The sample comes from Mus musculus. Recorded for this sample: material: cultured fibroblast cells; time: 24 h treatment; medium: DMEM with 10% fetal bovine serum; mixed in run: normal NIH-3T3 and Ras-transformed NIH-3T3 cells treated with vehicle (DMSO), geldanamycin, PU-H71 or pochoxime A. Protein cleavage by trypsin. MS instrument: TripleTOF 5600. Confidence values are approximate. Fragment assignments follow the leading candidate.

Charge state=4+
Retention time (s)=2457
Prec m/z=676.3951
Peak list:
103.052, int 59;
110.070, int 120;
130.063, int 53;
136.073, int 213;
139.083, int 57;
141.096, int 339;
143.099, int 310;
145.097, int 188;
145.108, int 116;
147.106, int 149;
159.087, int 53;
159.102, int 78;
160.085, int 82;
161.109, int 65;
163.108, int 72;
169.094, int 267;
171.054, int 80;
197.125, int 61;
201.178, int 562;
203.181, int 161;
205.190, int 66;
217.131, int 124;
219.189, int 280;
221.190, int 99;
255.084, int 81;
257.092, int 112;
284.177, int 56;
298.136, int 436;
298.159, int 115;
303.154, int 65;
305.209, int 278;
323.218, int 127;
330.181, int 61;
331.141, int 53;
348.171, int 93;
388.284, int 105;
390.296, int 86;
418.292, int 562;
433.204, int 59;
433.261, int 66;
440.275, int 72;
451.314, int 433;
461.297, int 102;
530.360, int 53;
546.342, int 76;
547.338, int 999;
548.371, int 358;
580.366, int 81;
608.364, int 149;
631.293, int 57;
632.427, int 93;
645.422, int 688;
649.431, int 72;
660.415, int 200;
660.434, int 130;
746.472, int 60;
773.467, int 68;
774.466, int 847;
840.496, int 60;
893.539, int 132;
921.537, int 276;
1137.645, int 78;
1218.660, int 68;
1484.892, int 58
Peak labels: 451.314: y1; 548.371: y2; 645.422: y3; 323.218: y3(2+); 1484.892: y7; 418.292: b1; 547.338: b2; 660.415: b3; 774.466: b4; 921.537: b5; 1218.660: b8; 530.360: y2-H2O; 390.296: a1; 632.427: a3; 746.472: a4; 893.539: a5; 840.496: int(YPFK[+304.2054]); 136.073: Imm-Y; 305.209: tag ion
Possible peptides:
- [+304.2054]-IEINFPAEYPFK[+304.2054]PPK[+304.2054]: 0.99
Molecular formula: C109[13C]21H200N27[15N]3O31
Mass error: -3.6 ppm
Matched intensity: 50%
Backbone bonds with an ion: 9 of 14
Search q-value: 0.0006
Protein's organism: Mus musculus